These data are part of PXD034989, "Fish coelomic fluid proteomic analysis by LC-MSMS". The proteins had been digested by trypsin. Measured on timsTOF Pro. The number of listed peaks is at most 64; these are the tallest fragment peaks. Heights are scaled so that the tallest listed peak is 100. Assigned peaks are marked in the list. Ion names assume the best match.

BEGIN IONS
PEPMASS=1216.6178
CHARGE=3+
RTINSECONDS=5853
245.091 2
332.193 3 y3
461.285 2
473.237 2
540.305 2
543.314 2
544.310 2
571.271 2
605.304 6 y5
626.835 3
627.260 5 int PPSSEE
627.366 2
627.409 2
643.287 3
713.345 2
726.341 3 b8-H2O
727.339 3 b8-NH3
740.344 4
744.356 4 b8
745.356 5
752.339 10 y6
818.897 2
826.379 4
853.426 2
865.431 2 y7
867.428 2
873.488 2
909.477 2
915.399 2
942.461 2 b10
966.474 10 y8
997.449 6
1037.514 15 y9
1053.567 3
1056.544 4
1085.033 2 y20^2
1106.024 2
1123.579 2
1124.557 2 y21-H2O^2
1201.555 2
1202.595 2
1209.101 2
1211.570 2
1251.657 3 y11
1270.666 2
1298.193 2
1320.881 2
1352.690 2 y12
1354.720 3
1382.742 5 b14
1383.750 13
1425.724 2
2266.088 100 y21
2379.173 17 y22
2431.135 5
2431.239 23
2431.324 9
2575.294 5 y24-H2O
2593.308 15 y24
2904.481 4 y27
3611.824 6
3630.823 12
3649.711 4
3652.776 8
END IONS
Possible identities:
1) LDVGSNSAPTLTILPPSSEELSSTTIATLM(ox)C(cam)LANK: 90%
Molecular formula: C155H263N39O57S2
Theoretical neutral mass: 3646.8321 Da
Precursor error: -0.2 ppm
Intensity explained: 57%
Order taken from the database: L1-A8, P9-T10, T12-I13, P16-S23, T25-I26, C31-L32, A33-K35